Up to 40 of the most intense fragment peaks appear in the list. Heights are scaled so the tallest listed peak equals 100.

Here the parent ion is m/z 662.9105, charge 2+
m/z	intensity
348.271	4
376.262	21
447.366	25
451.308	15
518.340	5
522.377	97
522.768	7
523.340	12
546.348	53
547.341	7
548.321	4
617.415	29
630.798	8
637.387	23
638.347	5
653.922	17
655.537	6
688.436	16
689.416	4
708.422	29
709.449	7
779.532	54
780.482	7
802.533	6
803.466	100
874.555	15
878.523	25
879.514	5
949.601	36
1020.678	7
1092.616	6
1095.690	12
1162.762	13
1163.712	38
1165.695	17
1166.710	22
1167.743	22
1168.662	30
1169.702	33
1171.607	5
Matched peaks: a1 348.271, b1 376.262, y1 451.308, y2 522.377, b3 546.348, b4 617.415, y3 637.387, p-H2O++ 653.922, b5 688.436, y4 708.422, b6 803.466, y6 878.523, y6 iso1 879.514, y7 949.601
Candidate sequences:
1. [+304.2071]-AAVAADAK[+304.2071] (high, 99%)
Modifications: a TMTpro tag on the N-terminus and a TMTpro tag on K8
Elemental formula: C46[13C]14H103N11[15N]4O17
Precursor error: +4.3 ppm
Explained intensity: 55%
Backbone bonds with an ion: 7 of 7
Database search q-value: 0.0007
Measured neutral mass: 1323.806 Da

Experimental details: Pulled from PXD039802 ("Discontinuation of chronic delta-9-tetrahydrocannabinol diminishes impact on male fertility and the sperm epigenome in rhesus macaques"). The sample was sourced from Macaca mulatta. The sample: run type: fraction series; material: seminal fluid; mixed conditions: pre-THC, moderate THC, heavy THC and post-discontinuation samples plus pooled reference. Cleavage enzyme: trypsin. Data acquired on Orbitrap Fusion.